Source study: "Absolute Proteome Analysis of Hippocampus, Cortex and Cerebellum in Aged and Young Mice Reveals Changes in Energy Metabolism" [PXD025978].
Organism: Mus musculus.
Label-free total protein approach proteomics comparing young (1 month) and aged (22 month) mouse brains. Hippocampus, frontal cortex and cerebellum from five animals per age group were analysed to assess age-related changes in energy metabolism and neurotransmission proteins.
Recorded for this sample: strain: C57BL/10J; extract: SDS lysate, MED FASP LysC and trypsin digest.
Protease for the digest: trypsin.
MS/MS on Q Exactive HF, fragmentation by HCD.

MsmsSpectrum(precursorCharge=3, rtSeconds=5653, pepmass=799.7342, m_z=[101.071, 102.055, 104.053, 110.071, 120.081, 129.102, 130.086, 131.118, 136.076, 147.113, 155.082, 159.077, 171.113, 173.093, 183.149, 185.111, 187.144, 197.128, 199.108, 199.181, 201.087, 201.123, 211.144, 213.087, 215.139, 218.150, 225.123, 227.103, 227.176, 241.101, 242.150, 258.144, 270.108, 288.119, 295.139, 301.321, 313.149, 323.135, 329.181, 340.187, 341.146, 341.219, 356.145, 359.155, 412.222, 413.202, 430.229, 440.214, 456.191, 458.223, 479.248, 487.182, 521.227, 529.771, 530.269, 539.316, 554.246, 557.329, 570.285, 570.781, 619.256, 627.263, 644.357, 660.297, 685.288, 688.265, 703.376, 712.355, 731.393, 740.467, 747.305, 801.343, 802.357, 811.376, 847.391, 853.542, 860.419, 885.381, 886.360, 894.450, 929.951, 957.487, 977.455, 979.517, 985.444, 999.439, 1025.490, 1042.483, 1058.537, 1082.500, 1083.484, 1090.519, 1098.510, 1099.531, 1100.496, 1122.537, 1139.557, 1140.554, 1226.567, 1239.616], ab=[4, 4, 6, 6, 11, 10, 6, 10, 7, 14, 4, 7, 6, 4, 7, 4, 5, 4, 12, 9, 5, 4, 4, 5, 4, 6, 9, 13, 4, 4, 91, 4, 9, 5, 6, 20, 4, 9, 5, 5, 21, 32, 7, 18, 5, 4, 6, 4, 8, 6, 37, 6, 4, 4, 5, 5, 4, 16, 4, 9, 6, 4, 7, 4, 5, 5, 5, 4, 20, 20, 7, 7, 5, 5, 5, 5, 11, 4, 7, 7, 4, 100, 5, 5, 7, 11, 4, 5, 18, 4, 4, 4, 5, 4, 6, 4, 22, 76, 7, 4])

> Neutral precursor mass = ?
The calculation (m/z − 1.00728) × 3 returns 2396.181 Da.

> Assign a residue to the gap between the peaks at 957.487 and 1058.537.
The gap is 101.050, which matches threonine (T), residue mass 101.048.

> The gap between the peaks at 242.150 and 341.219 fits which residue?
A gap of 99.069 fits valine (V), residue mass 99.068.

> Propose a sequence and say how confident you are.
* LQVPTPEEMSNLTPESSPELAK (99%)

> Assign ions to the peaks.
147.113  y1 +K
218.150  y2 +A
557.329  y5 +PEL
644.357  y6 +S
731.393  y7 +S
957.487  y9 +PE
479.248  y9^2
1058.537  y10 +T
529.771  y10^2
929.951  y17^2
242.150  b2 +LQ
341.219  b3 +V
539.316  b5 +PT
894.450  b8 +PEE
1025.490  b9 +M
1226.567  b11 +SN
129.102  y1-H2O
130.086  y1-NH3
201.123  y2-NH3
225.123  b2-NH3
171.113  PT-CO internal
187.144  LT-CO internal
197.128  VP internal
199.108  PT internal
215.139  LT internal
227.103  PE internal
329.181  NLT internal
340.187  PEL internal
356.145  PEE internal
487.182  PEEM internal
554.246  PTPEE internal
627.263  PESSPE internal
685.288  PTPEEM internal
688.265  PEEMSN internal
101.071  imm. Q
102.055  imm. E
104.053  imm. M
530.269  y10^2 M+1

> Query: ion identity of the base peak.
That's y9 at m/z 957.487, in other words the last 9 residues (PESSPELAK), charge 1+.